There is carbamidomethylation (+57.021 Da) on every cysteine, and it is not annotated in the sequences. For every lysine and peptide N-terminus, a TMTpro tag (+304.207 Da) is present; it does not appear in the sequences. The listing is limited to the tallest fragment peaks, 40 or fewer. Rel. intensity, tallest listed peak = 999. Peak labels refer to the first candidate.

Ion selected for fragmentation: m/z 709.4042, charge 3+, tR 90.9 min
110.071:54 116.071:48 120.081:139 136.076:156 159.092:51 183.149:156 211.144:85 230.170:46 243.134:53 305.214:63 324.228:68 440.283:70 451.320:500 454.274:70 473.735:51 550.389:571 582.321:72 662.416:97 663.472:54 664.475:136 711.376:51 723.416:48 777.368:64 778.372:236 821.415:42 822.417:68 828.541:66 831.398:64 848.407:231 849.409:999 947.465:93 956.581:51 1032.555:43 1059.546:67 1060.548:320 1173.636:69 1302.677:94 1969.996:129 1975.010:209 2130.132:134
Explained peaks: 451.32: y1 +K; 550.39: y2 +V; 663.47: y3 +I; 777.37: b5; 848.41: b6 +A; 324.23: int PIL; 136.08: immonium Y; 305.21: cleaved tag
Putative peptide: QDDGGAPILEYIVK
Estimated confidence: 90%
Chemical formula: C84[13C]14H158N18[15N]4O29
Bonds covered: 5 of 13
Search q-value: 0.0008
Order not shown by the fragments: Q1-G5, P7-Y11

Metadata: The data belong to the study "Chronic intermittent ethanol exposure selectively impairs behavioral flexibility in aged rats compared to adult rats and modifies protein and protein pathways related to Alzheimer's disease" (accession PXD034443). The origin of the sample is Rattus norvegicus. Experimental condition: material: hippocampus; time: young adult (8 weeks old at start); tmt mix: ethanol gavage and water gavage rats; fraction: 24. Protein cleavage by trypsin. Recorded on Q Exactive HF.